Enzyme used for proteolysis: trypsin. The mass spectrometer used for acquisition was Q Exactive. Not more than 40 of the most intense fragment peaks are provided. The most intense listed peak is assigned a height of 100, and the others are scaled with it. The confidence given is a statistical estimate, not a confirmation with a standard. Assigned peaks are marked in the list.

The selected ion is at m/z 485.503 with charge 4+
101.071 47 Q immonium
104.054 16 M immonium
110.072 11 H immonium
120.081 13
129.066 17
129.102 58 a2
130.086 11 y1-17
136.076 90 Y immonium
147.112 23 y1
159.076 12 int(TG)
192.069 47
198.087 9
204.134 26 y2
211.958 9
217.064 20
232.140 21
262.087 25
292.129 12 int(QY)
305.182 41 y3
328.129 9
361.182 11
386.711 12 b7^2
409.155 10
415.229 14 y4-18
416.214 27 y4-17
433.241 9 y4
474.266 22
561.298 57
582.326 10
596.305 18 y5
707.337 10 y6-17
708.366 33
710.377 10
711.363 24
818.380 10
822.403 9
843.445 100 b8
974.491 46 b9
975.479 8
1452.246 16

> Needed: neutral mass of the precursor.
Take the m/z, subtract 1.00728, multiply what remains by 4, and you get 1937.983 Da.

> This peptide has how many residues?
The peptide has 17 residues.

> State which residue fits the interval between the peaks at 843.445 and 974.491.
Subtraction gives 131.046, which matches the residue mass of methionine (M) (131.040).

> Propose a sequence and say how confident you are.
GVLHVHEAMIQQYQTGK [firm, 99%]

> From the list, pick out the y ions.
y1, y2, y3, y4 and y5.

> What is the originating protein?
Acetyl-coenzyme A synthetase (acsA, P39062), residues 223 to 239.

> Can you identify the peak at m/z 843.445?
Ion b8 is the peak at m/z 843.445: the first 8 residues (GVLHVHEA), charge 1+.

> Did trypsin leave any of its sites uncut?
Count: 0.